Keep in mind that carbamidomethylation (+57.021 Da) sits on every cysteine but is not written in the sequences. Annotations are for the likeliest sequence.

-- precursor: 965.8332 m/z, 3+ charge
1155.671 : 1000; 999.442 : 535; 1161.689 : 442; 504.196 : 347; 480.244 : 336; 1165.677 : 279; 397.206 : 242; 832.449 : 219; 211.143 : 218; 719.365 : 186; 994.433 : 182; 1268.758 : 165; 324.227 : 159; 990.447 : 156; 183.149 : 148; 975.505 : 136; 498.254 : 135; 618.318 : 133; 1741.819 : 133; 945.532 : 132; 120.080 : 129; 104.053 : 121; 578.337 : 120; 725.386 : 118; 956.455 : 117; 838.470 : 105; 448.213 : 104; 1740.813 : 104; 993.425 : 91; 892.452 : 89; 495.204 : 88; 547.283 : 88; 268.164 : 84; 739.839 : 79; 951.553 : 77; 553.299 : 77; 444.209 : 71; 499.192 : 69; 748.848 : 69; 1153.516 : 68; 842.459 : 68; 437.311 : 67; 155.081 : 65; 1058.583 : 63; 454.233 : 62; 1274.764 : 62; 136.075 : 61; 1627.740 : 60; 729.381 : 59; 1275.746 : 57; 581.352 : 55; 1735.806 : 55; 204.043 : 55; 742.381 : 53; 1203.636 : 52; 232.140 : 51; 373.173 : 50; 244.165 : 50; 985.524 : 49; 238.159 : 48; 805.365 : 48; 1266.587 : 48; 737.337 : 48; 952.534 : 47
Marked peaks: 232.140 [y2 +GR], 448.213 [y4 +SE], 547.283 [y5 +V], 618.318 [y6 +A], 719.365 [y7 +T], 832.449 [y8 +L], 945.532 [y9 +L], 1155.671 [y11 +PL], 578.337 [y11++], 1268.758 [y12 +L], 204.043 [b1 +[Carbamyl]-C], 504.196 [b4 +GSR], 999.442 [b9], 1153.516 [b11 +PG], 748.848 [b14++ +LET], 1627.740 [b15 +M], 1740.813 [b16 +L], 739.839 [b14-H2O++], 805.365 [b15-H2O++], 155.081 [internal PG], 183.149 [internal LP-CO], 211.143 [internal LP], 268.164 [internal PGL], 324.227 [internal LPL], 397.206 [internal PGLE], 437.311 [internal LPLL], 498.254 [internal PGLET], 104.053 [immonium M], 120.080 [immonium F], 1741.819 [b16 iso1]
Match: [Carbamyl]-CGSRPPPGFPGLETMLPLLLTAVSEGR
Confidence in the match: secure
Backbone bonds with an ion: 14 of 26 | Protein: Multifunctional protein CAD (CAD, P27708) | Position in protein: 1696-1722 | Order not fixed by the main ion series: G2-R4, P5-F9, P10-G11, L12-T14, P17-L18, S24-E25, G26-R27

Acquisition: Sample organism: Homo sapiens. Sample details: extract: whole proteome; method: triplex SILAC (light/medium/heavy), basic reversed-phase fractionation, Q Exactive; silac mix: light lenalidomide 1 uM, medium lenalidomide 10 uM, heavy DMSO; fraction: 14. Protease: trypsin. The fragmentation method was HCD.